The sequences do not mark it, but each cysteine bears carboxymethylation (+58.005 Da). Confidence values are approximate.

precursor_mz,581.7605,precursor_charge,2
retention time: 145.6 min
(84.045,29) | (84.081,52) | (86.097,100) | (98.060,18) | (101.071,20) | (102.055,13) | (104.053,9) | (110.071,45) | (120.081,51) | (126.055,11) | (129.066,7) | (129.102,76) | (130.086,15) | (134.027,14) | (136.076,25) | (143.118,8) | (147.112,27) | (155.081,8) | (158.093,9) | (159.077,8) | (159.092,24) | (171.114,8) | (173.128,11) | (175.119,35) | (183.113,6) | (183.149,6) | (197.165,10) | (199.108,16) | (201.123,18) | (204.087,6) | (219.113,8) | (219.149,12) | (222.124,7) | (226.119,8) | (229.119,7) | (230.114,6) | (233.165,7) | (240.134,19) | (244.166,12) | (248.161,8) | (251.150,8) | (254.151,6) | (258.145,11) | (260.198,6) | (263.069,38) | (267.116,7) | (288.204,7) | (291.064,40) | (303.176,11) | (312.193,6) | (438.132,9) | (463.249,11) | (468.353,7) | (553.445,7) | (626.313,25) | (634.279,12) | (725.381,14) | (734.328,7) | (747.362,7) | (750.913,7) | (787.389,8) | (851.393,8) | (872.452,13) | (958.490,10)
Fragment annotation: 84.05 imm. E-H2O; 84.08 imm. K-NH3; 101.07 imm. Q; 102.06 imm. E; 120.08 imm. F; 129.10 y1-H2O; 130.09 y1-NH3; 134.03 a1; 136.08 imm. Y; 147.11 y1; 258.15 y2-NH3; 263.07 a2; 291.06 b2; 438.13 b3; 463.25 y4; 626.31 y5; 725.38 y6; 872.45 y7
Sequence: CEFVYSTQK (prob. 0.99)
Molecular formula: C51H75N11O18S; Calculated monoisotopic mass: 1161.5012 Da; Error: +4.5 ppm; Matched intensity: 45%; Protein match: Tomoregulin-1 (TMEFF1, U3DX87); Protein's organism: Callithrix jacchus; Precursor neutral mass: 1161.506 Da; Residues the ladder does not order: C1-E2, S6-Q8

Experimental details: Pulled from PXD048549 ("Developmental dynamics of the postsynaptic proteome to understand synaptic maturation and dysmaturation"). Organisms in this study: Callithrix jacchus and Mus musculus. Recorded for this sample: health: normal; time: adult; extract: postsynaptic density fraction. The protease here was trypsin. Recorded with HCD fragmentation (instrument: Q Exactive HF-X).